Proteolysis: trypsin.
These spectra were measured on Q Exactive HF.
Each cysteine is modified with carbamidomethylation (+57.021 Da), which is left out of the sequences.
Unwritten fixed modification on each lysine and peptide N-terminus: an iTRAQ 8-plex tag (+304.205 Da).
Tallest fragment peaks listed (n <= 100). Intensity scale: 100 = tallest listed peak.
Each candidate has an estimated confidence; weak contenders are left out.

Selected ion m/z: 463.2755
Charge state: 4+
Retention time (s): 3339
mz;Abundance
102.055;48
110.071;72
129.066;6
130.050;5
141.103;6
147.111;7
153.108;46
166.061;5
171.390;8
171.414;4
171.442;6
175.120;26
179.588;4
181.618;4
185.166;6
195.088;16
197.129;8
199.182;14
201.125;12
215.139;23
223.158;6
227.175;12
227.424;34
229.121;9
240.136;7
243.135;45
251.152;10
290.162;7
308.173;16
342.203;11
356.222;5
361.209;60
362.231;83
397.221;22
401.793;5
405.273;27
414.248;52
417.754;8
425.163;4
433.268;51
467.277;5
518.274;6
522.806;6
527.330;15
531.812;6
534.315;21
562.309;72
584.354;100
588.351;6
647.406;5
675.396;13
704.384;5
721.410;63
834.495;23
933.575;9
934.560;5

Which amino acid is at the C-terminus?
The residue is arginine (R).

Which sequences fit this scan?
GAEILEVLHGLPAAR
Match confidence: 99%

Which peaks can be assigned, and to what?
102.055 imm E, 110.071 imm H, 175.120 y1, 195.088 internal-HG, 199.182 internal-IL-CO, 215.139 internal-EI-CO, 223.158 internal-LH-CO, 227.175 internal-IL, 240.136 internal-PAA, 243.135 internal-EI, 251.152 internal-LH, 308.173 internal-LHG, 342.203 internal-LEV, 361.209 y7 2+, 362.231 b1, 397.221 y4-NH3, 405.273 a2, 414.248 y4, 417.754 y8 2+, 433.268 b2, 467.277 y9 2+, 522.806 y10-H2O 2+, 527.330 y5, 531.812 y10 2+, 534.315 a3, 562.309 b3, 584.354 y6, 588.351 y11 2+, 647.406 a4, 675.396 b4, 704.384 y7-NH3, 721.410 y7, 834.495 y8, 933.575 y9

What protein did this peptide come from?
26S proteasome non-ATPase regulatory subunit 6 (PSMD6, A0A8C2XSX9), residues 338 to 352.

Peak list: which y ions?
y1, y4, y5, y6, y7, y8, y9, y10 and y11.